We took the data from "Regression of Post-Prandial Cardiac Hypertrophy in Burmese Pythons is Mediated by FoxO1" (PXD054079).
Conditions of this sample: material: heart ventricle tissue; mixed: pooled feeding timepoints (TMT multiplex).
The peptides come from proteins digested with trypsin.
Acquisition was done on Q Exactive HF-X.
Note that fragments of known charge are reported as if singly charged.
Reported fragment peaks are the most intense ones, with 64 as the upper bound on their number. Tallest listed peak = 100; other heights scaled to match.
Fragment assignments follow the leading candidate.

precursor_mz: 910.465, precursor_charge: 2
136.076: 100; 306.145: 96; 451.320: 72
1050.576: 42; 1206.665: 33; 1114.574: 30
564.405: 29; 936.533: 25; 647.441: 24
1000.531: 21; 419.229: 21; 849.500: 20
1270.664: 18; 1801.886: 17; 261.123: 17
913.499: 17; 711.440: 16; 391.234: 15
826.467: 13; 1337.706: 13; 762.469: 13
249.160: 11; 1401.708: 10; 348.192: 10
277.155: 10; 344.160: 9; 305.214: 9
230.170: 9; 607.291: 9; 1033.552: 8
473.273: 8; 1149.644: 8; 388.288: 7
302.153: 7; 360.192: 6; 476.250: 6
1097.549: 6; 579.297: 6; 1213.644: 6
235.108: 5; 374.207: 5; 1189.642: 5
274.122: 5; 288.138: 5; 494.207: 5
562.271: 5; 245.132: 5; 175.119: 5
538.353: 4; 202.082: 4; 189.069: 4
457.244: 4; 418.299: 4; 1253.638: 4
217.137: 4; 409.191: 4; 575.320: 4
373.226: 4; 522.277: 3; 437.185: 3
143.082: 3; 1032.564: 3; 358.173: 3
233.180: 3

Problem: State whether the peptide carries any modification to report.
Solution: Yes. Modification list: oxidation on M12 and a TMTpro tag on K14.

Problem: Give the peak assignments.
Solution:
451.320: y1 +K(tmtpro)
564.405: y2 +L
711.440: y3 +M(ox)
826.467: y4 +D
913.499: y5 +S
1000.531: y6 +S
1114.574: y7 +N
1213.644: y8 +V
1270.664: y9 +G
1401.708: y10 +M
143.082: b2 +AA
306.145: b3 +Y
419.229: b4 +L
607.291: b6 +MG
647.441: y3-CH4SO
762.469: y4-CH4SO
849.500: y5-CH4SO
936.533: y6-CH4SO
1050.576: y7-CH4SO
1097.549: y7-NH3
1149.644: y8-CH4SO
1206.665: y9-CH4SO
1253.638: y9-NH3
1337.706: y10-CH4SO
288.138: b3-H2O
391.234: a4
579.297: a6
189.069: internal-MG
202.082: internal-NS
217.137: internal-LM-CO
235.108: internal-AY
245.132: internal-LM
249.160: internal-YL-CO
277.155: internal-YL
302.153: internal-LMG
348.192: internal-AYL
358.173: internal-GVNS
136.076: imm. Y
305.214: cleaved tag

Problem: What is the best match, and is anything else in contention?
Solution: AAYLMGVNSSDM(ox)LK(tmtpro)
Confidence: 0.99
Other contenders: nothing close

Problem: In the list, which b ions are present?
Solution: b2, b3, b4 and b6.